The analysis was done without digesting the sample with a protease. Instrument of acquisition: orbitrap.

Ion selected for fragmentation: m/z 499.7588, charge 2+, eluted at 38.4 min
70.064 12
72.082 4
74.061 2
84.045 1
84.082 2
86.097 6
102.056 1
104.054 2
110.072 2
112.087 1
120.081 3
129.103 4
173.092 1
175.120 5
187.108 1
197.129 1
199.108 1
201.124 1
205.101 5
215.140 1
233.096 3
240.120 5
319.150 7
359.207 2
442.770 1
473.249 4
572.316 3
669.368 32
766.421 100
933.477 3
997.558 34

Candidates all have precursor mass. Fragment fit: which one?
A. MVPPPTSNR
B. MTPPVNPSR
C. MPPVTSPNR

Answer: B (MTPPVNPSR).

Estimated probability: 0.99
Marked peaks: 766.421 -> y7, 669.368 -> y6, 70.064 -> imm P, 205.101 -> a2, 175.120 -> y1, 72.082 -> imm V, 473.249 -> y4, 233.096 -> b2, 572.316 -> y5, 74.061 -> imm T, 359.207 -> y3, 104.054 -> imm M, 197.129 -> int PV, 199.108 -> int TP, 112.087 -> imm R-NH3